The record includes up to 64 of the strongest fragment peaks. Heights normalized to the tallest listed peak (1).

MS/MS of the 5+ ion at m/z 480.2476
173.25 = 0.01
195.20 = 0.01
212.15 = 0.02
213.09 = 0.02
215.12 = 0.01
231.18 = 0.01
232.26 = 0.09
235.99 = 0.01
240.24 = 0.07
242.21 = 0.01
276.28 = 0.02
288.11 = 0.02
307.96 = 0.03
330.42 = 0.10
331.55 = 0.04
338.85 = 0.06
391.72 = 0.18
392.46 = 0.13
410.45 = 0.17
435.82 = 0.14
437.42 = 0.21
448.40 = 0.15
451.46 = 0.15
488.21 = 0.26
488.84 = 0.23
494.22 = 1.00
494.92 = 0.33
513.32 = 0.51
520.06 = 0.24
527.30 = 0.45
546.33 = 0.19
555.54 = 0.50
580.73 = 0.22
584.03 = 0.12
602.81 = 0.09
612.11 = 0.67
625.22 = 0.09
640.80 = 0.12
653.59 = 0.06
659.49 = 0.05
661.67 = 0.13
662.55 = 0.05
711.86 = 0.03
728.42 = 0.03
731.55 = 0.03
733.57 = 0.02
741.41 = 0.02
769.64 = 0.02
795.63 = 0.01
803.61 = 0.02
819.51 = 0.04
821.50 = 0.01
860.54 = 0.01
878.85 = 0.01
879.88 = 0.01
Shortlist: {"[+57.0215]-FKDPNC[+57.0215]VGTVLASRPHTLDGR": "40%", "FKD[+57.0215]PNC[+57.0215]VGTVLASRPHTLDGR": "25%", "FK[+57.0215]DPNC[+57.0215]VGTVLASRPHTLDGR": "5%"}
Observed mass: 2396.202 Da
Matched peaks under the best match: y(14)³⁺ 494.22; y(11)²⁺ 612.11; y(10)²⁺ 555.54; y(15)³⁺ or b(4)-H2O 527.30; b(8)²⁺ or y(14)-H2O³⁺ 488.21; y(9)²⁺ 520.06; y(10)-H2O²⁺ 546.33; b(6)²⁺ 410.45; b(3) 448.40; y(12)²⁺ 661.67; b(5)²⁺ 330.42; y(2) 232.26; y(11)-H2O²⁺ 602.81; b(5) 659.49; b(6) 819.51; y(14)-H2O²⁺ 731.55; y(13)²⁺ 711.86

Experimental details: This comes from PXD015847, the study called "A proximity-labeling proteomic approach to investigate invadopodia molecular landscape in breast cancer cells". Sample origin: Homo sapiens. Conditions of this sample: strain: MDA-MB-231; material: cells; extract: avidin pulldown of biotinylated proteins. Enzyme used for proteolysis: trypsin. For these measurements the instrument was LTQ Orbitrap Velos. Fragments were measured at unit resolution, so match them within 0.5 m/z.